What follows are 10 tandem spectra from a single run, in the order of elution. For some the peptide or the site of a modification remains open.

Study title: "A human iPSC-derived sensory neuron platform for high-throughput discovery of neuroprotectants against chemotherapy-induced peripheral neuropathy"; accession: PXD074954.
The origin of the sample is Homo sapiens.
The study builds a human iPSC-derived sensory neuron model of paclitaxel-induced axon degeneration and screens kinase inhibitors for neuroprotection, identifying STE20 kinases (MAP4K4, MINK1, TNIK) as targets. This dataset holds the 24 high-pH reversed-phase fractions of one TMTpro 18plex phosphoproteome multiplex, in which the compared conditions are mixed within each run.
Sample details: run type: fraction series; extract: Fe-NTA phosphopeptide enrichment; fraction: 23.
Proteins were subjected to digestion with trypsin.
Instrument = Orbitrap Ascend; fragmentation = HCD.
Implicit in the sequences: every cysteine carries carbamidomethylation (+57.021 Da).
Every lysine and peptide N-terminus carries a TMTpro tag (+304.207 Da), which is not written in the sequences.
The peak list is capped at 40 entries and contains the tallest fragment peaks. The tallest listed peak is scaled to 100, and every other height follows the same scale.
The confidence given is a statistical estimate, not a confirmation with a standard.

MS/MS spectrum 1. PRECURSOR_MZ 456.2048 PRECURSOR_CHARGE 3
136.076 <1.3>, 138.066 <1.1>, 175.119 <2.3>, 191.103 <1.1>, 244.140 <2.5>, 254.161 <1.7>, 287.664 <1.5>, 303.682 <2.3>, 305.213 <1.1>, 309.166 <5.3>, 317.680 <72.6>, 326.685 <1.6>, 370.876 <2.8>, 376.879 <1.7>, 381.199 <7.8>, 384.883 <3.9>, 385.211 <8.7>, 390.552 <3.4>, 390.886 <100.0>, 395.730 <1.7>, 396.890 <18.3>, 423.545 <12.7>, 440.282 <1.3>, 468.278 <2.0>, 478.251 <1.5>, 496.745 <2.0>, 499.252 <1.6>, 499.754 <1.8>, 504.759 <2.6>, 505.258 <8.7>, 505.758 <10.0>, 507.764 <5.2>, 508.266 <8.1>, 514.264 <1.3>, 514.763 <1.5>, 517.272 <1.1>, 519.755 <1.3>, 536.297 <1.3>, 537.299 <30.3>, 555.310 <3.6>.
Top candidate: YS[Phospho]PRHS[Phospho]R [very high, 99%]
Error: +0.7 ppm | Intensity explained: 40%
Ion assignments: imm(Y) = 136.076, y1+ = 175.119, y3-H3PO4++ = 191.103, y2-H3PO4+ = 244.140, cleaved tag = 305.213, y5-H3PO4++ = 317.680, y3-H3PO4+ = 381.199, b4-H3PO4++ = 395.730, prec-H3PO4+++ = 423.545, a1+ = 440.282, b1+ = 468.278, b2-H3PO4+ = 537.299

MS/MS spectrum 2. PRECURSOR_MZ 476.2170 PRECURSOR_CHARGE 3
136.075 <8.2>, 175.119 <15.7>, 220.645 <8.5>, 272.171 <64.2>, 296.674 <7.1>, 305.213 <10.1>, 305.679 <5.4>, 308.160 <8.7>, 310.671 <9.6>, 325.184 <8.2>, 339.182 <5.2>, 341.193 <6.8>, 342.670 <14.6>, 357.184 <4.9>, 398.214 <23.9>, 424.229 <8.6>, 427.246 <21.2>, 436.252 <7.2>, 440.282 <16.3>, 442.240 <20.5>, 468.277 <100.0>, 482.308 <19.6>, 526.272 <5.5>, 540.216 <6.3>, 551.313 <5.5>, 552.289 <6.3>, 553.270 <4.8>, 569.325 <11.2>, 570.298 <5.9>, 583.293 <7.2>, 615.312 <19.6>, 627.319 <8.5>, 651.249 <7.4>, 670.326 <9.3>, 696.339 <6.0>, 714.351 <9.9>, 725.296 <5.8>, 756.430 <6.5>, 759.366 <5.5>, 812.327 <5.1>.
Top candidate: YM[Oxidation]SGQTS[Phospho]PR [very high, 98%]
Error: +0.5 ppm | Intensity explained: 61%
Ion assignments: imm(Y) = 136.075, y1+ = 175.119, y2+ = 272.171, cleaved tag = 305.213, y3-H3PO4+ = 341.193, a1+ = 440.282, y4-H3PO4+ = 442.240, b1+ = 468.277, y4+ = 540.216, b2-CH4SO+ = 551.313, y5-H3PO4+ = 570.298, b2+ = 615.312, y6-H3PO4+ = 627.319, y5-NH3+ = 651.249, y7-H3PO4+ = 714.351, y6+ = 725.296, b4+ = 759.366, y7+ = 812.327

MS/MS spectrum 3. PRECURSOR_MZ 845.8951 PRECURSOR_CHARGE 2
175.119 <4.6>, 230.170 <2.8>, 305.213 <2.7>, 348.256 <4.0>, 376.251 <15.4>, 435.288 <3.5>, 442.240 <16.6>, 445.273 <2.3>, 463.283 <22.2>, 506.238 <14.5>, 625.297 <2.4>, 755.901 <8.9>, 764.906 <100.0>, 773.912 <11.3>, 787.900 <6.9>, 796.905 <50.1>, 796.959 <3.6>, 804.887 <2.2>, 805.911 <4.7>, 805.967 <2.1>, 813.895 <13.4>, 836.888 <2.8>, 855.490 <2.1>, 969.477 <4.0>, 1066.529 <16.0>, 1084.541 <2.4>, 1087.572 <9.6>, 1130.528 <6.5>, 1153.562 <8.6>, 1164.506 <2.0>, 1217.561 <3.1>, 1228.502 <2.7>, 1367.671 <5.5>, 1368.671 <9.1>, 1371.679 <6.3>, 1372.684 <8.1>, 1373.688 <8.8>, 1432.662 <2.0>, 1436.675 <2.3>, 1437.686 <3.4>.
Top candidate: ASPPPTYS[Phospho]PSM[Oxidation]R [high, 90%]
Error: -0.1 ppm | Intensity explained: 45%
Ion assignments: y1+ = 175.119, cleaved tag = 305.213, a1+ = 348.256, b1+ = 376.251, a2+ = 435.288, y4-CH4SO+ = 442.240, b2-H2O+ = 445.273, b2+ = 463.283, y4+ = 506.238, prec-H3PO4++ = 796.905, prec-CH4SO++ = 813.895, prec-H2O++ = 836.888, b6+ = 855.490, b8-H3PO4+ = 1087.572, y10-H3PO4+ = 1130.528, y10-CH4SO+ = 1164.506, y11-H3PO4+ = 1217.561, y10+ = 1228.502

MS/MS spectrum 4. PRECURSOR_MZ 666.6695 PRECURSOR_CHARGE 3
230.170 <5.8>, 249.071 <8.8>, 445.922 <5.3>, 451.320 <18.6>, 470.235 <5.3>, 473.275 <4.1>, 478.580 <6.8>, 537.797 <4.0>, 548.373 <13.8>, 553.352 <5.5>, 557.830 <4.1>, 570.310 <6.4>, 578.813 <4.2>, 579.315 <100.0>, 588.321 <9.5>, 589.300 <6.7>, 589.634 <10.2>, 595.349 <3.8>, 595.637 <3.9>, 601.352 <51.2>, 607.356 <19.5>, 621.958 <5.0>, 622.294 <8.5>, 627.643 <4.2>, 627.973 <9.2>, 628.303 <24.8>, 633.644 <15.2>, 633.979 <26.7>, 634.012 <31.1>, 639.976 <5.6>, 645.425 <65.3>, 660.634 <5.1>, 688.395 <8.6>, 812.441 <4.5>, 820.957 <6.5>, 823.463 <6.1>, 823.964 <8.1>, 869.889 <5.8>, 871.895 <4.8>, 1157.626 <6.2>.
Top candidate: T[Phospho]VNSTRET[Phospho]PPK [moderate, 65%]; or TVNS[Phospho]TRET[Phospho]PPK [very low, 30%]
Ion assignments (top candidate): y1+ = 451.320, b6-H3PO4++ = 473.275, b7-H3PO4++ = 537.797, y2+ = 548.373, y7-H3PO4++ = 557.830, b3-H3PO4+ = 601.352, b8-H3PO4++ = 628.303, prec-H3PO4+++ = 634.012, y3+ = 645.425, b4-H3PO4+ = 688.395

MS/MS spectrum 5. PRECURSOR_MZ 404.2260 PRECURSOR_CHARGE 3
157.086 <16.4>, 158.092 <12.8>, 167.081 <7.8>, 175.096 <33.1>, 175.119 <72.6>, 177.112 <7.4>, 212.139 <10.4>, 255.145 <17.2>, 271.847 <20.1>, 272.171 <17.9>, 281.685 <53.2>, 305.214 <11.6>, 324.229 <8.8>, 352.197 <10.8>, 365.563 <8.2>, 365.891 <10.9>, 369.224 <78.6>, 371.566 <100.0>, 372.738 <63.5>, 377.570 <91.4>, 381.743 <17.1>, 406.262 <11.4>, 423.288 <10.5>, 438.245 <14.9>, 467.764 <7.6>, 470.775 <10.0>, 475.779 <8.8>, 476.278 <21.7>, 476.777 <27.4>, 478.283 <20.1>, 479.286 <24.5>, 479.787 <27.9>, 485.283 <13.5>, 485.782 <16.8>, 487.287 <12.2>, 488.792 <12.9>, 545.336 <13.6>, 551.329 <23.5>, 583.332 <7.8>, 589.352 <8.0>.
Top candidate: TRLS[Phospho]PPR [very high, 99%]
Error: +0.5 ppm | Intensity explained: 52%
Ion assignments: y1-NH3+ = 158.092, y1+ = 175.119, y2-NH3+ = 255.145, y2+ = 272.171, b2++ = 281.685, cleaved tag = 305.214, y3-NH3+ = 352.197, y3+ = 369.224, prec-H3PO4+++ = 371.566, b4-H3PO4++ = 372.738, b1+ = 406.262, y4-H3PO4+ = 438.245, b2-NH3+ = 545.336, y5-H3PO4+ = 551.329

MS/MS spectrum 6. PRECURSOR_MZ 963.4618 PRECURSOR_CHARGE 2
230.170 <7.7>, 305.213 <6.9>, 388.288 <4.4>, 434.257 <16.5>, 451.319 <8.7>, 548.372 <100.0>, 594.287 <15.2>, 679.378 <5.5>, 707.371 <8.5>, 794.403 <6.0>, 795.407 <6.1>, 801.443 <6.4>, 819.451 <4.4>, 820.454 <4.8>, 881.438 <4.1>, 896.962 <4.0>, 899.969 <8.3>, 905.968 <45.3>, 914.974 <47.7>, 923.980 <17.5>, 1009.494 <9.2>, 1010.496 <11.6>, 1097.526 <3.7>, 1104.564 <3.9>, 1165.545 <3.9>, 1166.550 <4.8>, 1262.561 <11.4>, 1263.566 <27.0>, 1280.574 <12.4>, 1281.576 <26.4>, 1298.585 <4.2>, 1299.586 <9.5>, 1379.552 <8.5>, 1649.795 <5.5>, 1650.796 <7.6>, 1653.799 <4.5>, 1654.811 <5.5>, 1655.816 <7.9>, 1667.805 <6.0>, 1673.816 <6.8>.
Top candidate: ECISSQSS[Phospho]DPK [low, 55%]; or ECISSQS[Phospho]SDPK [low, 45%]
Ion assignments (top candidate): cleaved tag = 305.213, b1+ = 434.257, y1+ = 451.319, y2+ = 548.372, b2+ = 594.287, a3+ = 679.378, b3+ = 707.371, b4+ = 794.403, b4+ M+1 = 795.407, y5-H3PO4+ = 819.451, b5+ = 881.438, b6+ = 1009.494, b6+ M+1 = 1010.496, b8-H3PO4+ = 1165.545, b8-H3PO4+ M+1 = 1166.550, b9-H3PO4+ = 1280.574

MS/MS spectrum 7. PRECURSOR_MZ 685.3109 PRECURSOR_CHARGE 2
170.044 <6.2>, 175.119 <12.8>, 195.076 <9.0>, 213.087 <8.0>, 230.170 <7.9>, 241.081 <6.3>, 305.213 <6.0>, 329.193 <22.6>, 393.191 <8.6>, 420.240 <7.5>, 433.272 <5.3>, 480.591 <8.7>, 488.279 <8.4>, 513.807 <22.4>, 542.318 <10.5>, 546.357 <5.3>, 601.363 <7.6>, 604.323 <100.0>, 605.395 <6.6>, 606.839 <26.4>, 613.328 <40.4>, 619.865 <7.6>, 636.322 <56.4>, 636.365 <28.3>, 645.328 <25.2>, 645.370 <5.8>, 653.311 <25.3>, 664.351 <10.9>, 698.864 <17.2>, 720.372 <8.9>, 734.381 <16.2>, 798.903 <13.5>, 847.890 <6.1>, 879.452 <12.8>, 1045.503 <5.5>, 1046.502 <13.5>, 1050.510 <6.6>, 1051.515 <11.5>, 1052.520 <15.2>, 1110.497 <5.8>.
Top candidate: NS[Phospho]LYDM[Oxidation]AR [very high, 98%]
Error: +0.2 ppm | Intensity explained: 27%
Ion assignments: y1+ = 175.119, cleaved tag = 305.213, y3-CH4SO+ = 329.193, y3+ = 393.191, b2-H3PO4+ = 488.279, b3-H3PO4+ = 601.363, prec-H3PO4++ = 636.322, prec-CH4SO++ = 653.311, y6-CH4SO+ = 720.372, b5-H3PO4+ = 879.452

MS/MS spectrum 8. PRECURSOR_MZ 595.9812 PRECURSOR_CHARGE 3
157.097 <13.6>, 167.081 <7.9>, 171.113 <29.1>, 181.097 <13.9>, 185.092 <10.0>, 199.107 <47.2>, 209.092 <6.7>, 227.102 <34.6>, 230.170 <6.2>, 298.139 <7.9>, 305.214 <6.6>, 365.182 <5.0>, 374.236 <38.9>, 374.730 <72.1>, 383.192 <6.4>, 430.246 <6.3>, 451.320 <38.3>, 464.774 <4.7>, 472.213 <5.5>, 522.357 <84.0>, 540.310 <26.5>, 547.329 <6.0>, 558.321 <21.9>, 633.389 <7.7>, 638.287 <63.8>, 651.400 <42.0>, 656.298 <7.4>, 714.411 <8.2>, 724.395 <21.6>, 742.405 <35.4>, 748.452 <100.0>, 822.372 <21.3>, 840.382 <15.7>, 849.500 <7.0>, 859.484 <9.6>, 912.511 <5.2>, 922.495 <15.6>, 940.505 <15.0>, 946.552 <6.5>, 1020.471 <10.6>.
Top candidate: S[Phospho]PSPSPTPEAK [very high, 99%]
Error: +0.6 ppm | Intensity explained: 83%
Ion assignments: PS-CO internal = 157.097, PS-H2O internal = 167.081, PT-CO internal = 171.113, PT-H2O internal = 181.097, PS internal = 185.092, PT internal = 199.107, PE-H2O internal = 209.092, PE internal = 227.102, PEA internal = 298.139, cleaved tag = 305.214, y4++ = 374.730, PSPT internal = 383.192, y1+ = 451.320, y6-H2O++ = 464.774, b1+ = 472.213, y2+ = 522.357, b3-H3PO4+ = 558.321, y3-H2O+ = 633.389, b3-H2O+ = 638.287, y3+ = 651.400, b3+ = 656.298, b5-H3PO4+ = 742.405, y4+ = 748.452, b5-H2O+ = 822.372, b5+ = 840.382, y5+ = 849.500, b7-H3PO4+ = 940.505, y6+ = 946.552, b7-H2O+ = 1020.471

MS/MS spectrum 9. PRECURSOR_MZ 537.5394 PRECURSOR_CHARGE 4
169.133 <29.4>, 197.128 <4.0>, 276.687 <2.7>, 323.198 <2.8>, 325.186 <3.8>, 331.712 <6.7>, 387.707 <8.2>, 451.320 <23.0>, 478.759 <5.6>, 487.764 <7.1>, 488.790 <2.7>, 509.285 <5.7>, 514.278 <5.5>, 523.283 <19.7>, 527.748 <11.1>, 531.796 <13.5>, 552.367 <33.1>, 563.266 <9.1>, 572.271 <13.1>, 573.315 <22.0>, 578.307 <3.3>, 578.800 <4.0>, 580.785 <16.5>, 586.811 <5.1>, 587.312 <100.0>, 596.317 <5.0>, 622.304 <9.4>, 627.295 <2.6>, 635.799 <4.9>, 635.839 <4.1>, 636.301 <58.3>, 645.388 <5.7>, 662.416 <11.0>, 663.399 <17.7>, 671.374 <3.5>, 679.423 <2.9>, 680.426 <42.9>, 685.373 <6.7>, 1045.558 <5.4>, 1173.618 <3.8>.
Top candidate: S[Phospho]REDLSAQPVQTK [moderate, 75%]; or SREDLS[Phospho]AQPVQTK [very low, 20%]
Ion assignments (top candidate): PV-CO internal = 169.133, PV internal = 197.128, y2++ = 276.687, QPV internal = 325.186, y3-H2O++ = 331.712, b4-H3PO4++ = 387.707, y1+ = 451.320, b6-H3PO4++ = 487.764, b7-H3PO4++ = 523.283, b6-H2O++ = 527.748, y2+ = 552.367, b7-H2O++ = 563.266, b7++ = 572.271, b8-H3PO4++ = 587.312, b8-H2O++ = 627.295, b9-H3PO4++ = 635.839, b8++ = 636.301, y3-H2O+ = 662.416, y3-NH3+ = 663.399, y3+ = 680.426, b10-H3PO4++ = 685.373, b7-H3PO4+ = 1045.558, b8-H3PO4+ = 1173.618

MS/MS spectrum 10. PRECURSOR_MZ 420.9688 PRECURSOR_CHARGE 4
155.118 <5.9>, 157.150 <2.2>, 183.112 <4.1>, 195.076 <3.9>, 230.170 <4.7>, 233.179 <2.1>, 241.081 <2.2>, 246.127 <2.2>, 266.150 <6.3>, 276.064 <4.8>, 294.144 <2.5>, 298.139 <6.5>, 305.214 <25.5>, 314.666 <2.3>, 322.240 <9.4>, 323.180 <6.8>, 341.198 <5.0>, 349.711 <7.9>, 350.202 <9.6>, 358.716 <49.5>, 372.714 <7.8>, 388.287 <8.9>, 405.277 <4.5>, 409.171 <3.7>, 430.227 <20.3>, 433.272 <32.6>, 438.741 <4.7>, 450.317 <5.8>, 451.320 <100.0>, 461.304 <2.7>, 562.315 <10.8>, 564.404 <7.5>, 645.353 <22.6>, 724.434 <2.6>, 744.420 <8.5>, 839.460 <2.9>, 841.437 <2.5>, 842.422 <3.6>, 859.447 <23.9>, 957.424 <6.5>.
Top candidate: QET[Phospho]VDCLK [very high, 99%]
Error: +0.6 ppm | Intensity explained: 57%
Ion assignments: DC internal = 276.064, cleaved tag = 305.214, a1+ = 405.277, b1+ = 433.272, y1+ = 451.320, b2+ = 562.315, y2+ = 564.404, b3-H3PO4+ = 645.353, y3+ = 724.434, b4-H3PO4+ = 744.420, y4+ = 839.460, b5-H3PO4+ = 859.447, b5+ = 957.424